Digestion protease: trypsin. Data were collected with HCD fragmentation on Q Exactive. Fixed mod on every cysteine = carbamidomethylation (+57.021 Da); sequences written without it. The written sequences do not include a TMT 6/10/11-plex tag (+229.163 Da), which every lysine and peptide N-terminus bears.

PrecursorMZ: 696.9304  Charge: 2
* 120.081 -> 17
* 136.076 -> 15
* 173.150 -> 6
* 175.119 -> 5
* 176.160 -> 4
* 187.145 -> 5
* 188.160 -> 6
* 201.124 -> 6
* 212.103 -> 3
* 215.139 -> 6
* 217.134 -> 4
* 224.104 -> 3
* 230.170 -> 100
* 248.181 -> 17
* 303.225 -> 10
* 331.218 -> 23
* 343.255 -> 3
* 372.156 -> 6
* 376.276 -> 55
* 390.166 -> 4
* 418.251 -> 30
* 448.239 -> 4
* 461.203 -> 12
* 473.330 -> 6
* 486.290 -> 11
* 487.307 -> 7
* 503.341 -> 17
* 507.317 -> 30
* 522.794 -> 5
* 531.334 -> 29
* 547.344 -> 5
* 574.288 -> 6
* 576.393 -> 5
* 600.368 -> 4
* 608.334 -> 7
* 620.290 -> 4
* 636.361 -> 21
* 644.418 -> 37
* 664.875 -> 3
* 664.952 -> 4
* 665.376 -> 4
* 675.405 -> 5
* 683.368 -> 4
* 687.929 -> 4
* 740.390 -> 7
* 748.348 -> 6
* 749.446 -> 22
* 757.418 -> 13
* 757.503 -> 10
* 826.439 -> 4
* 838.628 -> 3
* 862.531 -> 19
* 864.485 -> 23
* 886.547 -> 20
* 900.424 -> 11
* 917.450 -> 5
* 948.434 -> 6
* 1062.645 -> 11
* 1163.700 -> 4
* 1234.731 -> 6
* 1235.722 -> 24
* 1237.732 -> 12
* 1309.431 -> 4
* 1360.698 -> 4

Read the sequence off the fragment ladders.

The 2+ precursor at m/z 696.9304 corresponds to a neutral mass of 1391.846 Da.

y ions read from the C-terminal end; the starting point is water plus a proton (19.018):
y1 376.276: +357.258 = K(+229.16)
y2 507.317: +131.041 = M
y3 636.361: +129.044 = E
y4 749.446: +113.085 = L/I
y5 862.531: +113.085 = L/I
y7 1062.645: +200.114 = tentatively L/I + S, or T + V, order unknown
Last y ion to MH+: 330.21 = T with the terminal +229.16

With a proton (1.007) as the starting point, the b ladder from the N-terminus reads:
b1 331.218: +330.211 = T with the terminal +229.16
b2 418.251: +87.033 = S
b3 531.334: +113.083 = L/I
b4 644.418: +113.084 = L/I
b5 757.503: +113.085 = L/I
b6 886.547: +129.044 = E
From the last b ion to the whole peptide (MH+ - H2O): 488.30 = tentatively K(+229.16) + M, order unknown

Matched to TSIILEMK, 1391.846 Da calc. These steps cannot tell L from I.

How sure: 99%
Fragment assignments: {"376.276": "y(1)", "507.317": "y(2)", "636.361": "y(3)", "749.446": "y(4)", "862.531": "y(5)", "1062.645": "y(7)", "331.218": "b(1)", "418.251": "b(2)", "531.334": "b(3)", "644.418": "b(4)", "757.503": "b(5)", "886.547": "b(6)", "303.225": "a(1)", "503.341": "a(3)", "687.929": "precursor-H2O²⁺", "201.124": "int. SI", "230.170": "intact tag"}